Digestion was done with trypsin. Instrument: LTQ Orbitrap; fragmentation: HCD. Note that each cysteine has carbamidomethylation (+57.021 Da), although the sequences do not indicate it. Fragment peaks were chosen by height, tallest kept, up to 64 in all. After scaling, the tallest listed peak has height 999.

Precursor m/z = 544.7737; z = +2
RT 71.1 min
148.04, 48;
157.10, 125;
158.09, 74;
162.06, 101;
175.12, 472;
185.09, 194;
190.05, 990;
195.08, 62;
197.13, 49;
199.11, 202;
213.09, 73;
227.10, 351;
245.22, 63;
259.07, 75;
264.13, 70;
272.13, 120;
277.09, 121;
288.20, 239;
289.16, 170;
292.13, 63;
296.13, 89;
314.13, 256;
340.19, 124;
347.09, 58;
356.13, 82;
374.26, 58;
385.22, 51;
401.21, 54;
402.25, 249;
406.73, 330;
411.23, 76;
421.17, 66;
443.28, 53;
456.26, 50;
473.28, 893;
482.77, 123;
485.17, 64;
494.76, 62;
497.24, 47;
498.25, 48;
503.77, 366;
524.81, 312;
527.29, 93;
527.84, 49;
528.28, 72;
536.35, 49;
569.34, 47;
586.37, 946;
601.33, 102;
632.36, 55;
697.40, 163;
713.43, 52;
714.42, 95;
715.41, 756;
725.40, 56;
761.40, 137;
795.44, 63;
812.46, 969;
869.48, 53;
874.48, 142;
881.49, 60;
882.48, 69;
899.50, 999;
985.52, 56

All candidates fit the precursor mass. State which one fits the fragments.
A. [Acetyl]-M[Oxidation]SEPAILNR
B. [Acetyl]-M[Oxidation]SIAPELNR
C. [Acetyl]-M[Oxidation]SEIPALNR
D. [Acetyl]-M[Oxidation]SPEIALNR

Result: D, [Acetyl]-M[Oxidation]SPEIALNR. Tally of matched b and y ions: 9 for A, 8 for B, 9 for C and 11 for D.

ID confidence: 99%
Ion assignments:
  157.10 int. SP-CO
  158.09 y1-NH3
  162.06 a1
  175.12 y1
  185.09 int. SP
  190.05 b1
  199.11 int. PE-CO
  213.09 b2-CH4SO
  227.10 int. PE
  259.07 b2-H2O
  272.13 y2-NH3
  277.09 b2
  289.16 y2
  296.13 int. SPE-H2O
  314.13 int. SPE
  340.19 int. PEI
  356.13 b3-H2O
  385.22 y3-NH3
  402.25 y3
  406.73 y7++
  411.23 int. PEIA
  456.26 y4-NH3
  473.28 y4
  485.17 b4-H2O
  569.34 y5-NH3
  586.37 y5
  697.40 y6-H2O
  715.41 y6
  795.44 y7-NH3
  812.46 y7
  881.49 y8-H2O
  899.50 y8